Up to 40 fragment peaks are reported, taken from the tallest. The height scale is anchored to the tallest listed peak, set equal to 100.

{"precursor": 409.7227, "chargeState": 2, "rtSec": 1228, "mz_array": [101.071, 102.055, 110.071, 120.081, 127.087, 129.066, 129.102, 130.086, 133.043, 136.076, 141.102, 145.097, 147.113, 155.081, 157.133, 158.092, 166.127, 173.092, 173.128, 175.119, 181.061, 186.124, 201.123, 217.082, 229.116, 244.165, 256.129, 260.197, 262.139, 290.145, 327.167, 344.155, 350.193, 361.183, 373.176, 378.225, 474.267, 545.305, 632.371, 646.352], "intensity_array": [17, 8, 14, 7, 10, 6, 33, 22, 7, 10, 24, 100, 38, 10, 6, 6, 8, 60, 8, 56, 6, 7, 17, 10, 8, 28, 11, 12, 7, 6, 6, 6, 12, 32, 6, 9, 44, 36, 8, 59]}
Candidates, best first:
1. TATALADR: confident
Formula: C33H59N11O13
Intensity explained: 57%
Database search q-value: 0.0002
Protein match: Taperin (TPRN, Q4KMQ1)
Location: 402-409
Measured neutral mass: 817.431 Da
Order not fixed by the main ion series: T1-A2
Fragment annotation: y1 = 175.119, y2 = 290.145, y3 = 361.183, y4 = 474.267, y5 = 545.305, y6 = 646.352, b2 = 173.092, y1-NH3 = 158.092, y3-NH3 = 344.155, y7-H2O++ = 350.193, b2-H2O = 155.081, b3-H2O = 256.129, b4-H2O = 327.167, a2 = 145.097

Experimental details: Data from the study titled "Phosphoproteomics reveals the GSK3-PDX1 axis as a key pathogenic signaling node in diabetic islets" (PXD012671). Organisms in this study: Homo sapiens and Mus musculus. Digested with trypsin. Instrument: Q Exactive (fragmentation by HCD).